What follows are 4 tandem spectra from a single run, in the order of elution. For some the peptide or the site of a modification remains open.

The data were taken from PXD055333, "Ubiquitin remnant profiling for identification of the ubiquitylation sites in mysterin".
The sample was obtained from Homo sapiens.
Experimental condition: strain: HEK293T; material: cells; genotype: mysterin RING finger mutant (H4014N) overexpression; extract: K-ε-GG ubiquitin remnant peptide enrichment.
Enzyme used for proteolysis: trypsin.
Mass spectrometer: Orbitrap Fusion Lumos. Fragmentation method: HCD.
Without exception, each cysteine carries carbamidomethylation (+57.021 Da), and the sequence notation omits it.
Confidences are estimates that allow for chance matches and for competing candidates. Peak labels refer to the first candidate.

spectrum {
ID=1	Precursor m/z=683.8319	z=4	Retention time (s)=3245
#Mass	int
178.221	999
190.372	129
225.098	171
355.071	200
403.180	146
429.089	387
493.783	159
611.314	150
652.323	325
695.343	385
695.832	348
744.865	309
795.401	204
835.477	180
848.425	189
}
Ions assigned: {"y7": 848.425, "y12++": 695.343, "y13++ +V": 744.865, "y14++ +T": 795.401, "b2 +SH": 225.098, "b6": 611.314}
Putative peptide: SHTTALECK[GG]TVSPDEITTRPMDK with an M+1 precursor, 90%
PTMs: a diglycine remnant of ubiquitin on K9
Calculated mass: 2730.2953 Da
Share of listed intensity explained: 33%
Bonds covered: 6 of 22
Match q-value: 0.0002

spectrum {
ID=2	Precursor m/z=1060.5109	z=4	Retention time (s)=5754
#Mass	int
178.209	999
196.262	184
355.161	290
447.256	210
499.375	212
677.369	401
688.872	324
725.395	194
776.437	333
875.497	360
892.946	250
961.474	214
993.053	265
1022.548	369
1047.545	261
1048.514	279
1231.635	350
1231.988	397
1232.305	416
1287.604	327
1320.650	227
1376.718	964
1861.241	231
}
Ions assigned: {"y4": 447.256, "y6 +VM": 677.369, "y7 +V": 776.437, "y8 +V": 875.497, "y12": 1376.718, "y12++": 688.872, "b8": 961.474, "b17++": 1048.514, "internal PEQ": 355.161}
Putative peptide: HLPDQEQLNSLSQFK[GG]SEYSNLCEPEQFVVVMSNVK with an M+1 precursor, 60%

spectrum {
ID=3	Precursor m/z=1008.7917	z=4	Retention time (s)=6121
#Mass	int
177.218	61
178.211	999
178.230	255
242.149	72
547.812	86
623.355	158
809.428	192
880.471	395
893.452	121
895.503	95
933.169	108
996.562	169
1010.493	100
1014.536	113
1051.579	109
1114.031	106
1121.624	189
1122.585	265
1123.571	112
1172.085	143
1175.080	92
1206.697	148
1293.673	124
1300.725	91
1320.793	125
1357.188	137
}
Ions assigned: {"y5": 623.355, "y6 +W": 809.428, "y7 +A": 880.471, "y9 +LQ": 1121.624, "b9": 996.562, "b11 +PI": 1206.697, "b24+++": 933.169, "internal LGA": 242.149}
Putative peptide: LALTLRPCAPILGAK[GG]VQSYEKEEDLLQAWSTFIR with an M+1 precursor, 30% or LALTLRPCAPILGAKVQSYEK[GG]EEDLLQAWSTFIR with an M+1 precursor, 25%
These differ only in where the modification sits.

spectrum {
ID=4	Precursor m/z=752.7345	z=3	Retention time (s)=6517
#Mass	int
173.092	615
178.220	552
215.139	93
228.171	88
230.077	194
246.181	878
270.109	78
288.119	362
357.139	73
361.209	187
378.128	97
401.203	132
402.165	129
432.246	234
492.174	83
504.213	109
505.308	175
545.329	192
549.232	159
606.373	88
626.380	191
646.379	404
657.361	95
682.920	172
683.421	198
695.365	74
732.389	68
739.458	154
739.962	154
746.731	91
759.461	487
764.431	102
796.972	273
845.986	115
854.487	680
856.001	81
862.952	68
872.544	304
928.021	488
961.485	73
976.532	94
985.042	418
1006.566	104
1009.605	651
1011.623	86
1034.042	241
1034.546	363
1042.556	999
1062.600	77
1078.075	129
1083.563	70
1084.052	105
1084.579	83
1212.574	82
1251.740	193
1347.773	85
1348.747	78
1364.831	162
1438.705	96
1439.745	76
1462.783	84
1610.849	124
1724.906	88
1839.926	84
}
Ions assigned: {"y2 +VK": 246.181, "y3 +D": 361.209, "y4 +A": 432.246, "y5 +L": 545.329, "y6 +T": 646.379, "y7 +L": 759.461, "y8 +L": 872.544, "y9 +H": 1009.605, "y9++": 505.308, "y10 +K[GG]": 1251.740, "y10++": 626.380, "y11 +L": 1364.831, "y11++": 682.920, "y12++ +I": 739.458, "y13++ +D": 796.972, "y14++ +N[Deamidated]": 854.487, "y15++ +F": 928.021, "y16++ +N": 985.042, "y17++ +D": 1042.556, "y18++ +A": 1078.075, "b2 +TA": 173.092, "b3 +D": 288.119, "b4 +N": 402.165, "b5 +F": 549.232, "y2-H2O": 228.171, "y16-NH3++": 976.532, "y17-NH3++": 1034.042, "b3-H2O": 270.109, "precursor-H2O+++": 746.731, "internal LT": 215.139, "internal DN": 230.077, "internal FN[Deamidated]D": 378.128, "internal TLAD": 401.203, "internal DNFN[Deamidated]": 492.174, "internal ILK[GG]H": 606.373, "y11++ M+1": 683.421, "y12++ M+1": 739.962, "y17-NH3++ M+1": 1034.546}
Putative peptide: TADNFN[Deamidated]DILK[GG]HLLTLADVK, 90%
PTMs: deamidation on N6 and a diglycine remnant of ubiquitin on K10
Calculated mass: 2255.1798 Da
Error: +0.8 ppm
Share of listed intensity explained: 80%
Bonds covered: 17 of 18